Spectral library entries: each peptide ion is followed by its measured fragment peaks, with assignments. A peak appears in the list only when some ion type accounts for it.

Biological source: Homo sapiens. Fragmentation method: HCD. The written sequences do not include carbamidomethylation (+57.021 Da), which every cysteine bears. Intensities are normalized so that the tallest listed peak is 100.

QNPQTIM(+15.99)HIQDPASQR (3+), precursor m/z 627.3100
1. [175.119] 3 = y1
2. [225.099] 5 = b2-H2O
3. [226.083] 15 = b2-NH3
4. [226.118] 5 = internal PQ
5. [243.109] 24 = b2
6. [340.165] 2 = b3
7. [451.191] 3 = b4-NH3
8. [546.609] 38 = y14^3
9. [546.942] 44 = y14^3 isotope
10. [558.303] 29 = y5
11. [599.785] 13 = y10^2
12. [621.306] 71 = p-H2O^3
13. [621.639] 100 = p-NH3^3
14. [653.306] 5 = b11-NH3^2
15. [656.330] 12 = y11^2
16. [673.327] 4 = y6
17. [706.850] 19 = y12^2
18. [801.389] 10 = y7
19. [819.408] 90 = y14^2
P(correct): 0.99

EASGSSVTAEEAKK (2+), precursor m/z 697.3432
1. [129.102] 77 = y1-H2O
2. [130.086] 12 = y1-NH3
3. [145.061] 23 = internal SG
4. [147.113] 36 = y1
5. [159.113] 28 = internal SV-CO
6. [173.092] 58 = a2
7. [183.077] 11 = b2-H2O
8. [187.108] 15 = internal SV
9. [201.087] 37 = b2
10. [257.198] 15 = y2-H2O
11. [270.109] 22 = b3-H2O
12. [275.208] 36 = y2
13. [327.130] 22 = b4-H2O
14. [346.246] 19 = y3
15. [475.287] 15 = y4
16. [544.777] 11 = y11-H2O^2
17. [588.300] 21 = y12-H2O^2
18. [604.333] 25 = y5
19. [675.367] 42 = y6
20. [776.414] 100 = y7
21. [875.488] 39 = y8
22. [962.515] 63 = y9
23. [1049.553] 34 = y10
24. [1106.574] 37 = y11
25. [1193.603] 52 = y12
P(correct): 0.99